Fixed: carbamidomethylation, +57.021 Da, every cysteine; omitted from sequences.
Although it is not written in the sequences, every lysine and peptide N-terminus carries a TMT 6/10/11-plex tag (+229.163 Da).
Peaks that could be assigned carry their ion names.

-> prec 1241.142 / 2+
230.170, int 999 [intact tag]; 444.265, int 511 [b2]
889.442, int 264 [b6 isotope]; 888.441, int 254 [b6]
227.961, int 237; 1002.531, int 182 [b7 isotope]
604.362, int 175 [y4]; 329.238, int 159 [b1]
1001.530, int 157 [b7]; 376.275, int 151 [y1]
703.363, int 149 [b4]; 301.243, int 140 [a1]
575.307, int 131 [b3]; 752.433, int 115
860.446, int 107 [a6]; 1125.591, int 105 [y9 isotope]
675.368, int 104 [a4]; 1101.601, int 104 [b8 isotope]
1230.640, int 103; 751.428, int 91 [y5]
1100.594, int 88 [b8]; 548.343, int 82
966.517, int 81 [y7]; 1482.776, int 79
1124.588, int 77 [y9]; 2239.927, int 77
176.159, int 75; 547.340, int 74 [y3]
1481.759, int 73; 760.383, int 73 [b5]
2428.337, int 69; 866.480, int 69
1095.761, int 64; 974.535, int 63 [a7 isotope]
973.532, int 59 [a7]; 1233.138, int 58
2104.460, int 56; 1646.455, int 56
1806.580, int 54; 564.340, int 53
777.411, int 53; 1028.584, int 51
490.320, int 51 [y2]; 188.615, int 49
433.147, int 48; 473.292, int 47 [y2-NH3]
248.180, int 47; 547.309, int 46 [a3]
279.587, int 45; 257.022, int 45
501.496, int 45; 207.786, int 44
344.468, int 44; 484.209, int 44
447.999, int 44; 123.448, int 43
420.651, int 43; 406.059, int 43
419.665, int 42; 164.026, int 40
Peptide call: VDMQGQIVEQGTTNFGGNK - 0.99
Calculated monoisotopic mass: 2480.2735 Da
Bonds covered: 15 of 18
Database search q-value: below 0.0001
Organism: Drosophila melanogaster
Residues whose order the peaks leave open: E9-Q10, G11-T12, T13-N14

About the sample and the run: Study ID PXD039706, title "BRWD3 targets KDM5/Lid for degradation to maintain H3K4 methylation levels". This one is from Drosophila melanogaster. Experimental condition: material: embryos; time: 18-24 h after egg laying; extract: anti-HA immunoprecipitation; mixed conditions: BRWD3-HA IP and Oregon-R control IP, 3 replicates each. Cleavage enzyme: trypsin. Which instrument and fragmentation? Orbitrap Fusion and HCD.